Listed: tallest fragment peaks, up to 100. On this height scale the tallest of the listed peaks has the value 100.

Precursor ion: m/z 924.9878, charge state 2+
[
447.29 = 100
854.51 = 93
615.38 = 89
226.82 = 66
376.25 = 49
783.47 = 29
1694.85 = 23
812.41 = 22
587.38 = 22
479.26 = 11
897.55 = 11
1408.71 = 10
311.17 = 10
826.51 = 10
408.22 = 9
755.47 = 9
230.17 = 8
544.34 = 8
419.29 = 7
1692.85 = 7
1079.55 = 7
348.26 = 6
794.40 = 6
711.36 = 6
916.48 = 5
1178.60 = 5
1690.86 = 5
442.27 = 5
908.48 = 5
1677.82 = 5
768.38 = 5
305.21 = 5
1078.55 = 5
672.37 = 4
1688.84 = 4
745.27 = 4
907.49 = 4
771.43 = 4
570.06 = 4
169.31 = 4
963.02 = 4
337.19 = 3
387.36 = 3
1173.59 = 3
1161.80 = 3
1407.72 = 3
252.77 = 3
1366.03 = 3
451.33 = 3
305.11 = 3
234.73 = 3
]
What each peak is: precursor-NH3 2+ = 916.48, b1 = 442.27, b5 = 908.48, tag ion = 305.21, y8 = 1078.55, b3 = 672.37, b4 = 771.43, y11 = 1407.72
Top candidate: (tmtpro)-HTEVHNFIYQTR - strong, 90%
Precursor error: +0.4 ppm
Cleavages seen: 4 of 11
Neutral mass: 1847.961 Da
Residues the ladder does not order: T2-E3, N6-R12

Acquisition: The protease here was trypsin. Spectra from Orbitrap Fusion Lumos.